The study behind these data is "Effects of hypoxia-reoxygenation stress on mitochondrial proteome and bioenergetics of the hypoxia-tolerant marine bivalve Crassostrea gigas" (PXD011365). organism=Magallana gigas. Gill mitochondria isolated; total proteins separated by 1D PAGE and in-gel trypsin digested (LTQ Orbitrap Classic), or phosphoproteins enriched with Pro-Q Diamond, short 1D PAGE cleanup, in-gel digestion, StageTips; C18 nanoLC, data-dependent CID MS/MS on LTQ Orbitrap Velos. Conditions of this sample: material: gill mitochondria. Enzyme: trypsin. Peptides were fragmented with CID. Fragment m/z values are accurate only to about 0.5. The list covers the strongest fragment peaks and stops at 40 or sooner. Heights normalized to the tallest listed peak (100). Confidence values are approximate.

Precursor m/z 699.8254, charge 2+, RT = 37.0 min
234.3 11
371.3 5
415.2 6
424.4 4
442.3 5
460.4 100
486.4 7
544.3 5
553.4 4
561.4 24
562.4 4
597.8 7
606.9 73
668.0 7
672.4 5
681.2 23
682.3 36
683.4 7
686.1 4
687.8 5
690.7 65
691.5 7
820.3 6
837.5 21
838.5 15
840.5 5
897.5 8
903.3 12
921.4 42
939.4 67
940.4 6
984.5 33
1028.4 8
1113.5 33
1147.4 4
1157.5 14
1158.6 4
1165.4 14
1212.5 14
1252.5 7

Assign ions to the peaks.
m/z 234.3: y2 +SK
m/z 460.4: y4 +PE
m/z 561.4: y5 +T
m/z 837.5: y7 +M(ox)E
m/z 984.5: y8 +F
m/z 1113.5: y9 +E
m/z 1212.5: y10 +V
m/z 606.9: y10^2
m/z 415.2: b4
m/z 939.4: b8
m/z 1165.4: b10 +PE
m/z 1252.5: b11 +S
m/z 442.3: y4-H2O
m/z 672.4: y6-H2O
m/z 597.8: y10-H2O^2
m/z 921.4: b8-H2O
m/z 1147.4: b10-H2O
m/z 690.7: parent-H2O^2
m/z 940.4: b8 iso1

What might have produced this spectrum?
SVVEFM(ox)ETPESK (0.99)

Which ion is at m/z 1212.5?
m/z 1212.5 corresponds to y10, i.e. the last 10 residues (VEFMETPESK), charge 1+.